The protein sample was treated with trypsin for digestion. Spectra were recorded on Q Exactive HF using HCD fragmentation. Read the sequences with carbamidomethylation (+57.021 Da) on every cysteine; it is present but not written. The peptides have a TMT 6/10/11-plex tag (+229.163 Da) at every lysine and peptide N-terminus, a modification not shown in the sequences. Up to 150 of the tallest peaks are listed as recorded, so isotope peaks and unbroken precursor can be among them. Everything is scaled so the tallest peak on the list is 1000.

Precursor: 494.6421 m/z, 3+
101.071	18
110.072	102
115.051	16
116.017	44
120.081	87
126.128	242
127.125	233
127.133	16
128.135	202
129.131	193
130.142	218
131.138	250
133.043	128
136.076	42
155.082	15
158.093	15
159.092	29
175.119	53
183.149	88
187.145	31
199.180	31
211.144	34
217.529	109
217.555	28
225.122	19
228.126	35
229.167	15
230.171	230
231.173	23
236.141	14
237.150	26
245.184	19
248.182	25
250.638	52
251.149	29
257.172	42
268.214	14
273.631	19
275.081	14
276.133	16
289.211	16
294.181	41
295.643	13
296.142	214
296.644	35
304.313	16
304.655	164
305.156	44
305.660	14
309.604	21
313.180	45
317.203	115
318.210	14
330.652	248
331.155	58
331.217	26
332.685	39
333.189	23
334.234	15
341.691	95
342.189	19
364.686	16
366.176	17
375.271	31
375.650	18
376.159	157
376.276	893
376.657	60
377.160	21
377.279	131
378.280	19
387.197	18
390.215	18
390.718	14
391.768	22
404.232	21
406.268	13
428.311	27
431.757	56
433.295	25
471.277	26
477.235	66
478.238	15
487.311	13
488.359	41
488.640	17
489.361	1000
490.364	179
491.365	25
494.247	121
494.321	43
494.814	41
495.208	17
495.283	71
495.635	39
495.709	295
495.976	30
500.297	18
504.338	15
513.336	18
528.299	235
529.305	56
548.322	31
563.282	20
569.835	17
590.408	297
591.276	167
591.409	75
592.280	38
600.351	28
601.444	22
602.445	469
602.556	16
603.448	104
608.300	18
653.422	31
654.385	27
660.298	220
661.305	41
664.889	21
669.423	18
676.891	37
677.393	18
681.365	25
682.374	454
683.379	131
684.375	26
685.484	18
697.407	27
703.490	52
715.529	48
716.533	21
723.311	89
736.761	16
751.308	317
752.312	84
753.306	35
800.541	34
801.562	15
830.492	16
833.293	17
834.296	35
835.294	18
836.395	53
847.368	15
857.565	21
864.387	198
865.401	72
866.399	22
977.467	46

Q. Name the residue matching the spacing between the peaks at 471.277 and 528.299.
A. A difference of 57.022 is observed; it matches glycine (G), residue mass 57.021.

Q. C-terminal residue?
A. K (lysine).

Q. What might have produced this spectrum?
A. SPGGPGPLTLK
Estimated confidence: firm
Other possibilities: none

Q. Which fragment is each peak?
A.
| m/z | ion |
|---|---|
| 376.276 | y1 |
| 489.361 | y2 |
| 245.184 | y2(2+) |
| 590.408 | y3 |
| 703.490 | y4 |
| 800.541 | y5 |
| 857.565 | y6 |
| 317.203 | b1 |
| 471.277 | b3 |
| 528.299 | b4 |
| 682.374 | b6 |
| 685.484 | y4-H2O |
| 391.768 | y5-H2O(2+) |
| 289.211 | a1 |
| 488.640 | prec-H2O(3+) |
| 366.176 | int(PGGPG) |
| 230.171 | tag ion |
| 126.128 | reporter |
| 127.125 | reporter |
| 127.133 | reporter |
| 128.135 | reporter |
| 129.131 | reporter |
| 130.142 | reporter |
| 131.138 | reporter |
| 231.173 | tag ion 13C |
| 318.210 | b1 13C |
| 377.279 | y1 13C |
| 378.280 | y1 13C2 |
| 490.364 | y2 13C |
| 491.365 | y2 13C2 |
| 529.305 | b4 13C |
| 591.409 | y3 13C |
| 683.379 | b6 13C |

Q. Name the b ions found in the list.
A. b1, b3, b4 and b6.

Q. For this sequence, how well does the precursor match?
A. The m/z calculates to 494.6412, so the error is +1.7 ppm.

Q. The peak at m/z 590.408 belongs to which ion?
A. m/z: 590.408 | Ion: y3 | Description: the last 3 residues (TLK), charge 1+